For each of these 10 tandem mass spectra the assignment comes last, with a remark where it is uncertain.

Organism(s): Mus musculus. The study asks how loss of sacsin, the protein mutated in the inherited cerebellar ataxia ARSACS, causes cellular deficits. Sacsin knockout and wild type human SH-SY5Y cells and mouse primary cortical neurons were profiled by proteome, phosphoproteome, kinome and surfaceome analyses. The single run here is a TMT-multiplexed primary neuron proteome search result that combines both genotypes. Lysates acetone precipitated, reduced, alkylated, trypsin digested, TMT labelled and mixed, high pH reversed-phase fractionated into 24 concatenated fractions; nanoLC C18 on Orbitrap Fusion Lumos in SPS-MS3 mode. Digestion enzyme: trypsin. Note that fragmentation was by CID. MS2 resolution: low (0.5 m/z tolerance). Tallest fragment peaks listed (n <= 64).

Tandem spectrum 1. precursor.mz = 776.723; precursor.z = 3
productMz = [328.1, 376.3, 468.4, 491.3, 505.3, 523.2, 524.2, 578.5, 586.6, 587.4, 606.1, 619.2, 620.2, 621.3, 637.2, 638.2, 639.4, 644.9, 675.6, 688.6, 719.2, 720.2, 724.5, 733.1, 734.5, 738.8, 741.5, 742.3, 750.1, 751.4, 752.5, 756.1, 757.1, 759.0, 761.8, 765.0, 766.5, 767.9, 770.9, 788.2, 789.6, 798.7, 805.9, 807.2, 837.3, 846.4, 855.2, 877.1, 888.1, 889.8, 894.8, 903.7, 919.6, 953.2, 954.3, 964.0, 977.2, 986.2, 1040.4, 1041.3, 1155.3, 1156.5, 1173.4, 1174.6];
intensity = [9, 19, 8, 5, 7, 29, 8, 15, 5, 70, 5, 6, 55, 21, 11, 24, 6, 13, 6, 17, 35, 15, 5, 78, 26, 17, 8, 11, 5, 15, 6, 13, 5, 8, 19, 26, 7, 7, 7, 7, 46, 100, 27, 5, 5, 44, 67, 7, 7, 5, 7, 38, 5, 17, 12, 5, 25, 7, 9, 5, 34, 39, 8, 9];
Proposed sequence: unidentified

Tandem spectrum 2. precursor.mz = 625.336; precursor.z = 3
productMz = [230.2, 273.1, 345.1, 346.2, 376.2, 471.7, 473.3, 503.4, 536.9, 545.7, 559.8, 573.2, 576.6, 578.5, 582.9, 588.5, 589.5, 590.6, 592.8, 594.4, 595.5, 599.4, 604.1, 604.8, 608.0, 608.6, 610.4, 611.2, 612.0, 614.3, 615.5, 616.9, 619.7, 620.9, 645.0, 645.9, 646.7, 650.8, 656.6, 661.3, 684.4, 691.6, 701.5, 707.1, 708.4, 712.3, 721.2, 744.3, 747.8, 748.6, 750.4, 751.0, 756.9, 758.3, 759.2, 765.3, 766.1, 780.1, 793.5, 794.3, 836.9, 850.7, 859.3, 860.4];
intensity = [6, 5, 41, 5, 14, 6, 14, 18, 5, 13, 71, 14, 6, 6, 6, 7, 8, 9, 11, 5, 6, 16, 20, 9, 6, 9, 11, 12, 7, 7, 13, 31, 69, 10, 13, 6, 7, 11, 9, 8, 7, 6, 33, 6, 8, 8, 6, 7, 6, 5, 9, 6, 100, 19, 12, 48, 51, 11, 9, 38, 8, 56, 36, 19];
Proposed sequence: unidentified

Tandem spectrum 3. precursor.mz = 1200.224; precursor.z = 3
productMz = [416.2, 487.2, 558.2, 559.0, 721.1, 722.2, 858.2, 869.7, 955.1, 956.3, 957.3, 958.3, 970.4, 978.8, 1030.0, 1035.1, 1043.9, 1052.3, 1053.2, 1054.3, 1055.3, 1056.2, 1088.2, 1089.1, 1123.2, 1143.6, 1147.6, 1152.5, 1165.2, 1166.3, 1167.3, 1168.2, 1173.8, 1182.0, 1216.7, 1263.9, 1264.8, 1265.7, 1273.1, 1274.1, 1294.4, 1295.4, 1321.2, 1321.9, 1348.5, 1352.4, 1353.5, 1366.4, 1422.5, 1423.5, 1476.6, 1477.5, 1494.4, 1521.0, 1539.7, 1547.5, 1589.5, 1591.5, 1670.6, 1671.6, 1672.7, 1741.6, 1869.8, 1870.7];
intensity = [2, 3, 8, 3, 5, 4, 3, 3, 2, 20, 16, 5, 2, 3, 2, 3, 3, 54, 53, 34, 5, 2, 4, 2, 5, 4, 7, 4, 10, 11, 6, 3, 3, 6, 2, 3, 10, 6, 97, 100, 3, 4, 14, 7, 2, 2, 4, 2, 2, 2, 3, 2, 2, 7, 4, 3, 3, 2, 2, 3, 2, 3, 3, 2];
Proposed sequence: [TMT6plex]-GEAAPSDVPN[Deamidated]GQWMAQSFAEQIPSFNNC[Carbamidomethyl]GTR at M+2 (0.85); or [TMT6plex]-GEAAPSDVPNGQ[Deamidated]WMAQSFAEQIPSFNNC[Carbamidomethyl]GTR at M+2 (0.05)
Explained intensity: 42% | Protein's organism: Mus musculus
Peak assignments (best match): 1273.1 is b22(2+), 1052.3 is y9, 956.3 is b8, 1321.2 is y23(2+) or b23(2+), 1165.2 is y10, 558.2 is b4, 721.1 is y6, 1353.5 is b12, 1539.7 is b13, 1152.5 is b20(2+), 487.2 is b3, 1741.6 is b15, 559.0 is b4 isotope, 1671.6 is b14 isotope, 1869.8 is b16, 978.8 is b17(2+), 1476.6 is y13-NH3, 1670.6 is b14, 1422.5 is y12, 1870.7 is b16 isotope, 1477.5 is y13-NH3 isotope, 416.2 is b2

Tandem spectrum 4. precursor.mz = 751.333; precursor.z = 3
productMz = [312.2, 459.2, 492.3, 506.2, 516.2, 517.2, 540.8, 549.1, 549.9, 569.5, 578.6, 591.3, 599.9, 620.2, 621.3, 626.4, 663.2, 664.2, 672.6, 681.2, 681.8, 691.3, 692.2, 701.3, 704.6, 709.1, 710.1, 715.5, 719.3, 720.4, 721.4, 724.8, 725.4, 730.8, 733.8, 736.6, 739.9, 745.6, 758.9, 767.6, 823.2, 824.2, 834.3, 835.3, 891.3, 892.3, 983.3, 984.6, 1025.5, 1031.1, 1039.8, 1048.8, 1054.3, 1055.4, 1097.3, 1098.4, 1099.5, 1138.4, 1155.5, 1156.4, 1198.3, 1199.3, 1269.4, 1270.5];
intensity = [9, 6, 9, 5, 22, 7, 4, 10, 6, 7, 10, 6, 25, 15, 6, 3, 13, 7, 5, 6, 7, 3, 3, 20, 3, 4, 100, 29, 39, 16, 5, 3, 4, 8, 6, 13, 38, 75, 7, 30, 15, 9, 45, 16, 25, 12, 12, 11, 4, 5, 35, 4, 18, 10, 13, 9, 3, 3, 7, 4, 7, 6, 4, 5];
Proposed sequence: [TMT6plex]-FENVN[Deamidated]GYTNC[Carbamidomethyl]C[Carbamidomethyl]FGFHR (0.95)
Explained intensity: 81% | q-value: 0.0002 | Protein's organism: Mus musculus
Peak assignments: 710.1 is y11(2+), 745.6 is p-H2O(3+), 834.3 is b5, 719.3 is b4, 1039.8 is b15(2+), 767.6 is y12(2+), 715.5 is b10(2+), 599.9 is y9(2+), 891.3 is b6, 516.2 is y4, 701.3 is b4-H2O, 1054.3 is b7, 720.4 is b4 isotope, 835.3 is b5 isotope, 823.2 is y6, 620.2 is b3, 663.2 is y5, 1097.3 is y8, 983.3 is y7, 892.3 is b6 isotope, 1055.4 is b7 isotope, 578.6 is b8(2+), 549.1 is y8(2+), 312.2 is y2, 824.2 is y6 isotope, 492.3 is y7(2+), 1098.4 is y8 isotope, 664.2 is y5 isotope, 1198.3 is y9, 1155.5 is b8, 517.2 is y4 isotope, 459.2 is y3, 621.3 is b3 isotope, 681.2 is y10(2+), 1199.3 is y9 isotope, 506.2 is b2, 1269.4 is b9, 1156.4 is b8 isotope, 691.3 is a4, 1138.4 is b8-NH3

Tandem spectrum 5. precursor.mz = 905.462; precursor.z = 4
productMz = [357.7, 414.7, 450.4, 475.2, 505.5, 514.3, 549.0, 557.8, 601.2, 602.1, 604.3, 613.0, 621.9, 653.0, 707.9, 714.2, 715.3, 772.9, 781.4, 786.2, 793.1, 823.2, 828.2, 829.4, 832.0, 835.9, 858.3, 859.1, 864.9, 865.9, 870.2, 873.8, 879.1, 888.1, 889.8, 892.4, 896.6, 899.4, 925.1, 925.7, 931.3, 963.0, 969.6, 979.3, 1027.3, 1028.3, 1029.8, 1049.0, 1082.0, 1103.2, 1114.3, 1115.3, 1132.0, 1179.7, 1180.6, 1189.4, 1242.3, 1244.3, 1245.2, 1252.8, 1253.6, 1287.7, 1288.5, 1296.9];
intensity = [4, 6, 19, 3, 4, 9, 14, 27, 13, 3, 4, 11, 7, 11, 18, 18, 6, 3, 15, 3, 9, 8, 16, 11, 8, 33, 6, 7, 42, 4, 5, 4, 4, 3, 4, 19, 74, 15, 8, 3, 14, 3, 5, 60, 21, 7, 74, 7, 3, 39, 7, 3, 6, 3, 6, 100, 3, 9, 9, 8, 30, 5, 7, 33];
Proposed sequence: [TMT6plex]-EGANINAQSQN[Deamidated]GFTPLYMAAQENHIDVVK[TMT6plex] (0.80)
Peak assignments: 1189.4 is y19(2+), 1029.8 is y16(2+), 979.3 is y15(2+), 864.9 is y21(3+), 1103.2 is y17(2+), 835.9 is y20(3+), 1296.9 is y21(2+), 557.8 is b9(2+), 1027.3 is b8, 714.2 is b5, 828.2 is b6, 899.4 is b7, 931.3 is y23(3+), 601.2 is b4, 653.0 is y15(3+), 829.4 is b6 isotope, 514.3 is b8(2+), 793.1 is y19(3+), 832.0 is b14(2+), 823.2 is b14-H2O(2+) or b14-NH3(2+), 1028.3 is b8 isotope, 1114.3 is b9, 715.3 is b5 isotope, 873.8 is y13(2+), 602.1 is b4 isotope, 475.2 is y2, 1115.3 is b9 isotope, 1242.3 is b10

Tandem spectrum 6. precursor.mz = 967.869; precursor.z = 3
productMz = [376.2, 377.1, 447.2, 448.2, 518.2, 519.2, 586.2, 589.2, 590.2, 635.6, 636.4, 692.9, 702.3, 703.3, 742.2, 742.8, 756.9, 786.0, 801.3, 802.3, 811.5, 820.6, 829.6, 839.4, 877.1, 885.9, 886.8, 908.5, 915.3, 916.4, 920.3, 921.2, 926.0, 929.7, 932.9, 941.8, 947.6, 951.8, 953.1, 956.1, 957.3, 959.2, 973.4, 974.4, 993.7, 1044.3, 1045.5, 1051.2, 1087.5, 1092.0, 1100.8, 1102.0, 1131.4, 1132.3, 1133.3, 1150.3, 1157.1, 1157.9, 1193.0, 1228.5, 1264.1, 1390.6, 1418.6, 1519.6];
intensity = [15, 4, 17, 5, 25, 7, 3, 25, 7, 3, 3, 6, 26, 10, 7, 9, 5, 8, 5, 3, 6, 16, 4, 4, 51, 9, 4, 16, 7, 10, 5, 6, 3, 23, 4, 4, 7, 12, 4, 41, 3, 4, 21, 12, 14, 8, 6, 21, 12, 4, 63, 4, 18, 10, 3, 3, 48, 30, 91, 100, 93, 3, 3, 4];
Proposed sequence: [TMT6plex]-TH[Carbamidomethyl]C[Carbamidomethyl]PIYLVNVSSISAGDVIAAAK[TMT6plex] (0.70)
Peak assignments: 1228.5 is b21(2+), 1264.1 is b22(2+), 1193.0 is b20(2+), 1100.8 is b18(2+), 1157.1 is b19(2+), 956.1 is b15-H2O(2+), 702.3 is y5, 518.2 is y3, 589.2 is y4, 929.7 is b14(2+), 1051.2 is b17(2+), 973.4 is y8, 1131.4 is y10, 447.2 is y2, 376.2 is y1, 993.7 is b16(2+), 974.4 is y8 isotope, 1132.3 is y10 isotope, 916.4 is y7, 703.3 is y5 isotope, 742.8 is b10(2+), 885.9 is b13(2+), 786.0 is b11(2+), 1044.3 is y9, 590.2 is y4 isotope, 519.2 is y3 isotope, 692.9 is b9(2+), 1045.5 is y9 isotope, 801.3 is y6, 377.1 is y1 isotope, 586.2 is b7(2+), 802.3 is y6 isotope, 1418.6 is y13

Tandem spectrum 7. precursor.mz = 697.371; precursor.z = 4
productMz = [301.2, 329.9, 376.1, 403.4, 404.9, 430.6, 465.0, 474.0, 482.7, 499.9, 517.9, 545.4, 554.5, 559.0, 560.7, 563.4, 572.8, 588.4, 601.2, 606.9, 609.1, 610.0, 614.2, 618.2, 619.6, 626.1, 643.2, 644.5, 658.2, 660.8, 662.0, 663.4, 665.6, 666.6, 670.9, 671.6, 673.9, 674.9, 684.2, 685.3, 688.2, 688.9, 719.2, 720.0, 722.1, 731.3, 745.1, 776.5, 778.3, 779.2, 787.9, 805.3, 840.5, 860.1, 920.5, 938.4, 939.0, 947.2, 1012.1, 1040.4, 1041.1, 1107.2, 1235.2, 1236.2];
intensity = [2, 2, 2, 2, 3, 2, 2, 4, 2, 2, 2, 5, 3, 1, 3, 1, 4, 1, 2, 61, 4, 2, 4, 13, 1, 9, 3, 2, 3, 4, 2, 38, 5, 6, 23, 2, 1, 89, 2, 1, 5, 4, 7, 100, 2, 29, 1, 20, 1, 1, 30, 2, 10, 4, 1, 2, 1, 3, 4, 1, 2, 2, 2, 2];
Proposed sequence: [TMT6plex]-NTNDAN[Deamidated]SC[Carbamidomethyl]QIIIPQNQVNRK[TMT6plex] (0.60); or [TMT6plex]-N[Deamidated]TNDANSC[Carbamidomethyl]QIIIPQNQVNRK[TMT6plex] (0.20); or [TMT6plex]-NTN[Deamidated]DANSC[Carbamidomethyl]QIIIPQNQVNRK[TMT6plex] (0.15)
Peak assignments (best match): 720.0 is y10(2+), 674.9 is b10(2+), 606.9 is y8(2+), 663.4 is y9(2+), 787.9 is b12(2+), 731.3 is b11(2+), 776.5 is y11(2+), 618.2 is b9(2+), 840.5 is y12(2+), 614.2 is y13(3+), 643.2 is y14(3+)

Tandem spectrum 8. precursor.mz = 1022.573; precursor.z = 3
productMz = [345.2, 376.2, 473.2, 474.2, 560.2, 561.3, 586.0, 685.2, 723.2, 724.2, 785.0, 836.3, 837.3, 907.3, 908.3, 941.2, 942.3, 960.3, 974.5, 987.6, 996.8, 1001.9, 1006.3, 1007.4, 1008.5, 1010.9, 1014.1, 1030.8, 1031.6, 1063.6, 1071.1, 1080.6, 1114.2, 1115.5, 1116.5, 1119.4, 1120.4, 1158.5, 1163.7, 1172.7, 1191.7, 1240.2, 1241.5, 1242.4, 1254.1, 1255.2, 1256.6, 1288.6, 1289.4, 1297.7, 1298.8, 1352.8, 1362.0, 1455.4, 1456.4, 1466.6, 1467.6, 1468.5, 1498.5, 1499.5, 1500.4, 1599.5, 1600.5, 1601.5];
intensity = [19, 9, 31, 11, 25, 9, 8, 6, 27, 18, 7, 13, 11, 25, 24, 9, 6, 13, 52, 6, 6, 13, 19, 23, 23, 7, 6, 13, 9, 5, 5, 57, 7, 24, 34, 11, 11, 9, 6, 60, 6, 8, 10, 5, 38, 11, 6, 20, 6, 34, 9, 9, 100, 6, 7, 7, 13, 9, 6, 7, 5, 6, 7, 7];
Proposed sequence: [TMT6plex]-N[Deamidated]GALVNAATAGAQETPLHLVALYSPK[TMT6plex] (0.60); or [TMT6plex]-NGALVN[Deamidated]AATAGAQETPLHLVALYSPK[TMT6plex] (0.15)
Peak assignments (best match): 974.5 is b18(2+), 1254.1 is b23(2+), 473.2 is y2, 723.2 is y4, 560.2 is y3, 907.3 is y6, 1115.5 is b21(2+), 345.2 is b1, 1006.3 is y7, 1030.8 is b19(2+), 836.3 is y5, 1119.4 is y8, 474.2 is y2 isotope, 1241.5 is b12, 561.3 is y3 isotope, 376.2 is y1, 941.2 is b8, 586.0 is b4 or b11(2+), 1466.6 is y11, 1600.5 is b15 isotope, 1599.5 is b15, 1256.6 is y9, 1498.5 is b14, 942.3 is b8 isotope, 1071.1 is b20-H2O(2+), 1242.4 is b12 isotope

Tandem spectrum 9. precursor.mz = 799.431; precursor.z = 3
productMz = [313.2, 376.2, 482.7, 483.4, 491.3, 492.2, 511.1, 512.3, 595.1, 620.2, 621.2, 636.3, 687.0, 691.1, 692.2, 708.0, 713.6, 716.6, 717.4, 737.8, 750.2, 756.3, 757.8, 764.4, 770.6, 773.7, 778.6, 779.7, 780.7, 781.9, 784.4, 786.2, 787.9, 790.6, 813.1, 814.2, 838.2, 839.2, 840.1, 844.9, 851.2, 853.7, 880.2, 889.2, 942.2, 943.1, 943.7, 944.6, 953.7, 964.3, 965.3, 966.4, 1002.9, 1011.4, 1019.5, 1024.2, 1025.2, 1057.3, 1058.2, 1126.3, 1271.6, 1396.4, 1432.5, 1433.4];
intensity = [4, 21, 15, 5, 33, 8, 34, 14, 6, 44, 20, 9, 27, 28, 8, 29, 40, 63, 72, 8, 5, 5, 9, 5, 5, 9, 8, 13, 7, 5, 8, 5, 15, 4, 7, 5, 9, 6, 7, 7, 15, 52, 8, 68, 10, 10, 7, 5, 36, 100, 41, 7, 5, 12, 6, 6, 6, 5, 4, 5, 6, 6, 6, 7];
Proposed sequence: [TMT6plex]-D[Dehydrated]AIPENLPPLTADFAEDK[TMT6plex] (0.80)
Peak assignments: 964.3 is b7, 889.2 is b15(2+), 716.6 is y11(2+), 853.7 is b14(2+), 620.2 is y3, 965.3 is b7 isotope, 713.6 is b12-H2O(2+), 953.7 is b16(2+), 511.1 is b3, 491.3 is y2, 708.0 is y11-H2O(2+), 691.1 is y4, 687.0 is b11(2+), 376.2 is y1, 621.2 is y3 isotope, 851.2 is b6, 482.7 is b7(2+), 512.3 is b3 isotope, 779.7 is b13(2+), 1011.4 is b17(2+), 943.1 is y15(2+), 838.2 is y5, 773.7 is y12(2+), 636.3 is b10(2+), 692.2 is y4 isotope, 492.2 is y2 isotope, 1433.4 is y11 isotope, 1432.5 is y11, 839.2 is y5 isotope, 1024.2 is y7, 1271.6 is b10, 764.4 is y12-H2O(2+)

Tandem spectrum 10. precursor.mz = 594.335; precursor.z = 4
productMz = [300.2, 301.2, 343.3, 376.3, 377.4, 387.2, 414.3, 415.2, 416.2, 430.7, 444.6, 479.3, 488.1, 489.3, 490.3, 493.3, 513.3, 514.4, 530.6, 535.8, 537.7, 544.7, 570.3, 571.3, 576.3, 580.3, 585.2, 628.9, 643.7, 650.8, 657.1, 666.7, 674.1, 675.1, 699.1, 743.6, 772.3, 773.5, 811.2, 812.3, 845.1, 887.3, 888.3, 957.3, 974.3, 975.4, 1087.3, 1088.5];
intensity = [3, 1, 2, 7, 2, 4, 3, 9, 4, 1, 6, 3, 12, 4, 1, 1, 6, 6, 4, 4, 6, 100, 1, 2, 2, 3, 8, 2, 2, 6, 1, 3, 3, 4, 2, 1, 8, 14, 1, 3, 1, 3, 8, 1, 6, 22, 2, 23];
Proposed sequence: [TMT6plex]-IAVGSDSDLVIWDPDALK[TMT6plex] at M+2 (0.99)
Explained intensity: 46% | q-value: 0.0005 | Protein's organism: Mus musculus
Peak assignments: 544.7 is b9(2+), 488.1 is b8(2+), 376.3 is y1, 513.3 is b3, 974.3 is b8, 675.1 is y4, 414.3 is b2, 887.3 is y6, 377.4 is y1 isotope, 1087.3 is b9, 343.3 is b1